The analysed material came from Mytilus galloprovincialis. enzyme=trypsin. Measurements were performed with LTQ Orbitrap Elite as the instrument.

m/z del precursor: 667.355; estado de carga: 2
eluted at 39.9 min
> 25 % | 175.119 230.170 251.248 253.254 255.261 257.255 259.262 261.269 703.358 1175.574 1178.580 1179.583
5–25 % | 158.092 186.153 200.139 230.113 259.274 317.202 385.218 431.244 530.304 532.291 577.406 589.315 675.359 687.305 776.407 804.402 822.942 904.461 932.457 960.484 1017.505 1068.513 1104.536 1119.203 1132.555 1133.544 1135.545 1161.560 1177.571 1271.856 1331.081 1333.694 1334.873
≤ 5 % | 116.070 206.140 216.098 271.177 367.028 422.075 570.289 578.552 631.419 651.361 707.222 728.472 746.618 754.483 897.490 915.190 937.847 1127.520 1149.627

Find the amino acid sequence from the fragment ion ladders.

With m/z 667.355 and charge 2+, the precursor has a neutral mass of 1332.695 Da.

The y-ion series, read from the C-terminus, with a start of 19.018 (water plus a proton):
y1 175.119: +156.101 = R
y 530.304: +355.185 = a gap (residues unknown)
y 960.484: +430.180 = a gap (residues unknown)
y 1017.505: +57.021 = G
From the final y ion to the full peptide (MH+): 316.20 = S with the terminal +229.16

Starting from a proton (1.007), the b series reads from the N-terminus:
b1 317.202: +316.195 = S with the terminal +229.16
b 431.244: +114.042 = possibly N, or G + G
b 532.291: +101.047 = T
b 589.315: +57.024 = G
b 703.358: +114.043 = N
b 804.402: +101.044 = T
b 932.457: +128.055 = Q
Subtract the last b ion from the whole peptide (MH+, less water): 383.24 = a gap (residues unknown)

Between the cleavages of b 431.244 and y 960.484, by the precursor mass: 57.02 = G
Between the cleavages of b 932.457 and y 175.119, by the precursor mass: 227.13 = perhaps A + R, or L/I + N, or Q + V (order unknown)

Putting the steps together: (tmt)-SGGTGNTQ[227.13]R. This is not a full sequence.

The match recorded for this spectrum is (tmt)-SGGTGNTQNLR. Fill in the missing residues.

The gap of 227.13 is NL, calculated 227.127.
The whole peptide comes to 1332.695 Da, against 1332.695 measured.

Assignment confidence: 0.99
Marked peaks: {"175.119": "y1", "530.304": "y4", "960.484": "y9", "1017.505": "y10", "317.202": "b1", "431.244": "b3", "532.291": "b4", "589.315": "b5", "703.358": "b6", "804.402": "b7", "932.457": "b8", "158.092": "y1-NH3", "271.177": "y2-NH3", "385.218": "y3-NH3", "675.359": "a6", "776.407": "a7", "904.461": "a8", "1333.694": "prec", "230.170": "cleaved tag"}